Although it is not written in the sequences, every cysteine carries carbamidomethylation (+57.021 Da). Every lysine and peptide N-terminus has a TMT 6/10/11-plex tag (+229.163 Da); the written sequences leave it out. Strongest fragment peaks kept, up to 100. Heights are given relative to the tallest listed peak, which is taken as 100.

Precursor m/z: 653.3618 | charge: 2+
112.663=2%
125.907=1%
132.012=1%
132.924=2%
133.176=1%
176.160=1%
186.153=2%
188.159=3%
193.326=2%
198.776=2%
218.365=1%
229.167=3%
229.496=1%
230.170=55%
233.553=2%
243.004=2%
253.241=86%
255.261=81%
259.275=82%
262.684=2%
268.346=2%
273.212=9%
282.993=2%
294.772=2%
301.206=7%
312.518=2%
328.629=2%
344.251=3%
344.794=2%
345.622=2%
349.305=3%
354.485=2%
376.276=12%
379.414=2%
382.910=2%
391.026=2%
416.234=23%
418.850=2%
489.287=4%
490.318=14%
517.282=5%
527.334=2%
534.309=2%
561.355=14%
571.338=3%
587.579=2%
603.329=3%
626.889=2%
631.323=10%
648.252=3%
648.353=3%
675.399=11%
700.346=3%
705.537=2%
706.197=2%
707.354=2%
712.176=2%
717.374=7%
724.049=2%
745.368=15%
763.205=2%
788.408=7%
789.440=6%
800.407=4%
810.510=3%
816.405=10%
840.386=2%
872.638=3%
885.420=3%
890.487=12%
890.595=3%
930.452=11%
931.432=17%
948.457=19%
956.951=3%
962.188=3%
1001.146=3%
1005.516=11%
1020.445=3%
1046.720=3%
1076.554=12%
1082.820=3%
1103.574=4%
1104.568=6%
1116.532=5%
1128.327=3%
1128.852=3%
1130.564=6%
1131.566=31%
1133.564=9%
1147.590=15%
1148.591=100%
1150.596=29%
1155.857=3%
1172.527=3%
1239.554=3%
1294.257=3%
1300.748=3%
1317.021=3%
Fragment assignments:
376.276 y1+
490.318 y2+
561.355 y3+
675.399 y4+
789.440 y5+
890.487 y6+
1005.516 y7+
301.206 b1+
416.234 b2+
517.282 b3+
631.323 b4+
745.368 b5+
816.405 b6+
930.452 b7+
273.212 a1+
489.287 a3+
603.329 a4+
717.374 a5+
788.408 a6+
230.170 intact tag
Call: ADTNNANK (confidence 99%)
PTMs: only the fixed ones | Chemical formula: C48[13C]8H94N14[15N]2O19 | Calculated mass: 1304.7090 Da | Precursor error: +0.0 ppm | Bonds covered: 7 of 7 | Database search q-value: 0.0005 | From protein: Uncharacterized protein (MGAL_10B030747, A0A8B6FSI9) | Organism: Mytilus galloprovincialis

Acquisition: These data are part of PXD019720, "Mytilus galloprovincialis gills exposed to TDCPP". The biological source of the sample is Mytilus galloprovincialis. Recorded for this sample: run type: fraction series; material: gills; mixed conditions: control, solvent control (acetone) and TDCPP 10 µg/L at 7 and 28 days; extract: high pH reversed-phase peptide fraction; fraction: fraction 3. Digestion enzyme: trypsin. Measured on LTQ Orbitrap Elite.